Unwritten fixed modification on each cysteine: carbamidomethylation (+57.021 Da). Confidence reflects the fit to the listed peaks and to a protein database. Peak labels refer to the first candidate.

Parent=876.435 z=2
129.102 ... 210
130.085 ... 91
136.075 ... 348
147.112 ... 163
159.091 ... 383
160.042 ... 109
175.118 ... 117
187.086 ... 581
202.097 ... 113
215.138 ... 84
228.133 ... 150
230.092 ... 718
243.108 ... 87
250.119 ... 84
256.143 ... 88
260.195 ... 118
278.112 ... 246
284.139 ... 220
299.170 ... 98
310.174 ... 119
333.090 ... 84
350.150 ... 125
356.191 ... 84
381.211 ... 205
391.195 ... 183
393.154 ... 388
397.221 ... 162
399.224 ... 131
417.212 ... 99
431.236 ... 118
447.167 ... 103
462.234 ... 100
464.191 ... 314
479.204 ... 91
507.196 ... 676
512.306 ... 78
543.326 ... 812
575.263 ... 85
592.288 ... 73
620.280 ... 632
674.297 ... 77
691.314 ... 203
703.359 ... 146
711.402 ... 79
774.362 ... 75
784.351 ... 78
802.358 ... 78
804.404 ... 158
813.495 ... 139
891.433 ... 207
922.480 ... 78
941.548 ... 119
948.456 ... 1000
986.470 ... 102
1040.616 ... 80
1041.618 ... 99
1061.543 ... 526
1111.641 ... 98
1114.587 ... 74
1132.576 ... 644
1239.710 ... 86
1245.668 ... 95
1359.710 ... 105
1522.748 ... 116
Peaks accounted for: 147.112: y1, 260.195: y2, 543.326: y4, 703.359: y5, 891.433: y7, 1061.543: y9, 1132.576: y10, 1245.668: y11, 1359.710: y12, 1522.748: y13, 230.092: b1, 393.154: b2, 507.196: b3, 620.280: b4, 691.314: b5, 804.404: b6, 948.456: b8, 129.102: y1-H2O, 130.085: y1-NH3, 674.297: b5-NH3, 202.097: a1, 479.204: a3, 592.288: a4, 228.133: int(NL), 250.119: int(YN-CO), 256.143: int(PW-CO), 278.112: int(YN), 284.139: int(PW), 299.170: int(NLA), 391.195: int(YNL), 397.221: int(PWL), 462.234: int(YNLA), 136.075: imm. Y, 159.091: imm. W
Suggested sequence: (carb)-WYNLAIGSTCPWLK (probable, 90%)
Modified residues: carbamylation on the N-terminus
Formula: C82H118N20O21S
Calculated mass: 1750.8501 Da
Protein match: Protein AMBP (AMBP, P02760)
Order taken from the database: P11-W12

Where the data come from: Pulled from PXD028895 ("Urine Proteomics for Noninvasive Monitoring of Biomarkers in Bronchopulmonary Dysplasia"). Species sampled: Homo sapiens. Recorded for this sample: material: urine; time: within 72 hours of birth; extract: MStern Blotting tryptic digest. Protease used: trypsin. The fragmentation method was HCD, and the measurements were made on Q Exactive.